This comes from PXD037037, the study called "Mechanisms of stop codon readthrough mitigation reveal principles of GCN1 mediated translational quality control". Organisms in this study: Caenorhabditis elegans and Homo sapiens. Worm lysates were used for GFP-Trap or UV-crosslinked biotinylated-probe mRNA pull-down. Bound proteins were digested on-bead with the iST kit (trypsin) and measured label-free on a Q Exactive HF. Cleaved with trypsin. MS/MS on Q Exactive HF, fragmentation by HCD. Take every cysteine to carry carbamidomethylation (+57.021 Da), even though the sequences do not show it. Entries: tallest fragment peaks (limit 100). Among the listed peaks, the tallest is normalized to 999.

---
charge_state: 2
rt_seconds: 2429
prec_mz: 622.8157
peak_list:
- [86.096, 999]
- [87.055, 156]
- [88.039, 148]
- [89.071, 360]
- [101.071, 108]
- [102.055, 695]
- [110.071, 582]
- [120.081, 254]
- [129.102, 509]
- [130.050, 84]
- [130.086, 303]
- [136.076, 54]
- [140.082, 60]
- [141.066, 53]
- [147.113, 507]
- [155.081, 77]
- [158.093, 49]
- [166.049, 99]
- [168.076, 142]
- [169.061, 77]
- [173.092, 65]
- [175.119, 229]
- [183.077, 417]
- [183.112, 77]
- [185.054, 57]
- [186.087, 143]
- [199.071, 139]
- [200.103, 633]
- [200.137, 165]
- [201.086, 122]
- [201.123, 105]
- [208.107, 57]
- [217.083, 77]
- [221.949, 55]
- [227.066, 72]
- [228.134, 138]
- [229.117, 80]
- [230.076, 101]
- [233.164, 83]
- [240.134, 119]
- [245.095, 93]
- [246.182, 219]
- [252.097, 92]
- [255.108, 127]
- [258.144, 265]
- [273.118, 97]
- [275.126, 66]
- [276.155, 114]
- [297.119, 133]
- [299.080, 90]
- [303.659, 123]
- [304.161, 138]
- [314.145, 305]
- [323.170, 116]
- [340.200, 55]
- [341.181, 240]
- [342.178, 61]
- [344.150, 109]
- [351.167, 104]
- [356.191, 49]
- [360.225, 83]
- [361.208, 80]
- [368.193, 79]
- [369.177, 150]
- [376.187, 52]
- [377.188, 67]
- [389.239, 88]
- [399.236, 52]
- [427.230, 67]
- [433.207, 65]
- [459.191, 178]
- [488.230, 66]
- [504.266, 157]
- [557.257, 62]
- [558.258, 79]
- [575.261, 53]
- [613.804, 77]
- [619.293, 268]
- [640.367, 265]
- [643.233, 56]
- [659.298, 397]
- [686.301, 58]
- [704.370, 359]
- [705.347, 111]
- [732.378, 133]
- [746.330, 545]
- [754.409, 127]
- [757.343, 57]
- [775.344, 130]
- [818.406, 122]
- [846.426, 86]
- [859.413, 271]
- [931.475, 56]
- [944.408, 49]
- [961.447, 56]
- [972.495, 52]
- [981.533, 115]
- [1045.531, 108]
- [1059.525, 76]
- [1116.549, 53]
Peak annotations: 86.096 imm. L/I, 87.055 imm. N, 88.039 imm. D, 101.071 imm. Q, 129.102 y1-H2O, 130.086 y1-NH3, 147.113 y1, 183.077 b2-NH3, 200.103 b2, 246.182 y2, 297.119 b3-NH3, 304.161 y5++, 314.145 b3, 342.178 int(NLN), 356.191 int(QNL), 361.208 y3, 399.236 a4, 427.230 b4, 459.191 int(PM[Oxidation]VD), 558.258 int(PM[Oxidation]VDV), 640.367 y6-CH4SO, 704.370 y6, 754.409 y7-CH4SO, 818.406 y7, 981.533 y9-CH4SO, 1045.531 y9
Proposed peptides:
  AQNLNPM[Oxidation]VDVK (prob. 99%)
PTMs: oxidation on M7; Formula: C52H89N15O18S; Mass error: -5.0 ppm; Matched intensity: 39%; Bond coverage: 8 of 10; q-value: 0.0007; Protein match: SUMO-activating enzyme subunit 1 (SAE1, Q9UBE0); Location: 99-109; Organism: Homo sapiens
Likely co-fragmented peptide: KETESEAEDNLDDLEK (3+, m/z 622.28): 258.144 b2, 276.155 y2, 389.239 y3, 504.266 y4, 619.293 y5, 732.378 y6, 775.344 b7, 961.447 y8